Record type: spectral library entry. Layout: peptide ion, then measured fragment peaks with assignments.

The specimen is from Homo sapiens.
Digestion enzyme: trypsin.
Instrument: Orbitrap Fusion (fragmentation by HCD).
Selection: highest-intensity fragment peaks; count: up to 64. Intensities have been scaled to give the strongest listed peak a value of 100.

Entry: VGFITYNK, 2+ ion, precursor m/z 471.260
(69.071 2)
(70.030 1)
(70.066 11)
(72.082 100) [immonium V]
(84.045 6)
(84.082 15) [immonium K-NH3]
(86.097 74) [immonium L/I]
(87.056 6) [immonium N]
(88.040 13)
(92.015 2)
(101.072 7)
(102.056 2)
(104.053 1)
(110.072 8)
(120.081 61) [immonium F]
(129.103 27) [a2]
(130.087 7) [y1-NH3]
(136.076 13) [immonium Y]
(141.102 3)
(147.113 10) [y1]
(152.328 1)
(155.119 5)
(157.097 10) [b2]
(159.114 3)
(169.097 2)
(175.119 6)
(177.103 3) [GF-CO internal]
(183.113 4)
(199.180 2)
(200.140 20)
(201.124 3)
(205.097 3) [GF internal]
(215.140 3) [IT internal]
(226.119 4)
(228.135 8)
(233.165 11)
(237.124 3) [TY-CO internal]
(244.130 4) [y2-NH3]
(251.103 2)
(257.162 2)
(258.145 5)
(261.156 15) [y2]
(265.119 3) [TY internal]
(270.161 2)
(275.172 3)
(278.114 2) [YN internal]
(278.153 2)
(286.140 2)
(290.909 2)
(304.167 4) [b3]
(341.220 3)
(374.242 3)
(401.218 2)
(416.263 4)
(419.227 1) [GFIT internal]
(424.220 9) [y3]
(440.286 2)
(525.267 13) [y4]
(544.323 7)
(628.340 1)
(638.349 4) [y5]
(657.405 5)
(714.448 2)
(842.437 5) [y7]
Assignment confidence: secure, 99%

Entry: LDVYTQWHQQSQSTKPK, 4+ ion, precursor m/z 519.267
(147.113 3) [y1]
(149.045 15)
(157.134 1)
(159.092 2) [immonium W]
(167.056 16)
(168.056 1)
(175.120 3)
(183.113 6)
(187.108 15)
(192.103 4)
(201.124 8) [a2]
(215.104 3)
(221.085 3)
(223.064 4)
(225.044 3)
(226.156 5) [y2-H2O]
(229.119 10) [b2]
(230.115 4)
(230.151 2)
(235.145 8)
(237.124 4)
(239.095 6)
(244.166 16) [y2]
(263.139 2)
(265.120 2)
(281.052 14)
(283.031 2)
(299.063 100)
(324.146 3)
(341.020 2)
(344.978 17)
(355.070 1)
(359.029 13)
(359.242 2)
(375.167 2)
(415.038 20)
(452.207 2) [QWH internal]
(473.310 2) [y4]
(560.341 5) [y5]
(563.240 2)
(568.238 2)
(580.268 2) [QWHQ internal]
(584.807 3) [y10²⁺]
(585.309 3) [y10²⁺ iso1]
(669.334 2) [y11-NH3²⁺]
(677.852 3) [y11²⁺]
(678.348 4) [y11²⁺ iso1]
(681.319 2)
(715.413 1)
(733.375 3)
(733.868 2)
(741.877 2) [y12²⁺]
(742.378 2) [y12²⁺ iso1]
(775.428 3) [y7]
(783.892 2) [y13-NH3²⁺]
(792.405 5) [y13²⁺]
(792.902 6) [y13²⁺ iso1]
(809.370 1)
(865.425 2) [y14-NH3²⁺]
(873.931 4) [y14²⁺]
(874.440 4) [y14²⁺ iso1]
(1014.521 1) [y9-NH3]
(1031.545 3) [y9]
(1168.609 2) [y10]
Assignment confidence: secure, 99%

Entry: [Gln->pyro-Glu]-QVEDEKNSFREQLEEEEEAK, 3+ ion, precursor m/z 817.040
(175.119 19)
(183.113 55) [a2]
(200.140 15) [y2-H2O]
(201.124 8) [y2-NH3]
(211.108 24) [b2]
(218.150 100) [y2]
(227.067 16) [ED-H2O internal]
(240.135 20)
(241.082 24) [EE-H2O internal]
(243.134 12) [LE internal]
(245.077 52) [ED internal]
(246.157 50)
(258.109 9) [EQ internal]
(259.093 32) [EE internal]
(329.183 25) [y3-H2O]
(340.151 20) [b3]
(347.193 21) [y3]
(354.168 9) [LEE-H2O internal]
(356.109 11) [EDE-H2O internal]
(370.125 12) [EEE-H2O internal]
(372.178 9) [LEE internal]
(374.120 9) [EDE internal]
(375.199 49)
(388.137 13) [EEE internal]
(455.177 38) [b4]
(476.236 19) [y4]
(482.228 9)
(488.284 18)
(584.218 9) [b5]
(603.311 28)
(605.278 16) [y5]
(611.267 9)
(659.647 15)
(665.652 13)
(734.319 18) [y6]
(740.370 31)
(747.341 9)
(768.868 8) [y12²⁺]
(769.362 8)
(808.351 10) [b7-H2O]
(809.340 10)
(811.035 9) [precursor-H2O³⁺]
(811.370 21) [precursor-NH3³⁺]
(812.380 26) [y13²⁺]
(826.346 10)
(858.400 12) [b14²⁺]
(860.892 10) [y14-NH3²⁺]
(863.363 21) [y7]
(869.401 61) [y14²⁺]
(891.360 10)
(922.918 13) [b15²⁺]
(933.448 29) [y15²⁺]
(976.449 18) [y8]
(987.442 15) [b16²⁺]
(997.968 12) [y16²⁺]
(1004.478 11)
(1043.455 11) [b17-NH3²⁺]
(1051.965 13) [b17²⁺]
(1055.483 13) [y17²⁺]
(1116.483 16) [b18²⁺]
(1133.533 11)
(1262.581 9)
(1391.622 10)
(1520.668 12)
Assignment confidence: secure, 99%